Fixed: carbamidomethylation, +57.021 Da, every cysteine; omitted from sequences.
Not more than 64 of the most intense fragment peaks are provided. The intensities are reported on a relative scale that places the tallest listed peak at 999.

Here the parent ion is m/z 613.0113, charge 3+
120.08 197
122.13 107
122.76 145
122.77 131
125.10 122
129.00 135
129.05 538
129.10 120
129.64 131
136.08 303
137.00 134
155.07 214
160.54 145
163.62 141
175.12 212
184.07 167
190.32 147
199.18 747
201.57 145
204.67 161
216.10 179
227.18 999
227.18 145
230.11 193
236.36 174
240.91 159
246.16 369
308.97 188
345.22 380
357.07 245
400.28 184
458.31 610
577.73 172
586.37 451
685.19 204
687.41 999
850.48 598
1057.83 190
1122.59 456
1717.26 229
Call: ILILDFGSQYTQLVAR
Chance of being right: 0.99
Close rivals: none
Modified residues: none; Share of listed intensity explained: 59%; Bonds covered: 9 of 15; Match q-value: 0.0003; Protein: GMP synthase [glutamine-hydrolyzing] (guaA, P64295); Residues the ladder does not order: I3-F6, G7-Q9
Peak labels: 175.12 (y1 +R) | 246.16 (y2 +A) | 345.22 (y3 +V) | 458.31 (y4 +L) | 586.37 (y5 +Q) | 687.41 (y6 +T) | 850.48 (y7 +Y) | 1122.59 (y10 +GSQ) | 227.18 (b2 +IL) | 199.18 (a2) | 216.10 (internal SQ) | 230.11 (internal TQ) | 120.08 (imm F) | 136.08 (imm Y)

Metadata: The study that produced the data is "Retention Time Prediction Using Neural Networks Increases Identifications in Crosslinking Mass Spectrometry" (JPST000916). Material from Escherichia coli was analysed. Recorded for this sample: material: Fanconi anaemia monoubiquitin ligase complex; extract: SCX fractionation; fraction: SCX 25 to 28. The enzyme used for digestion was trypsin. Spectra from Q Exactive.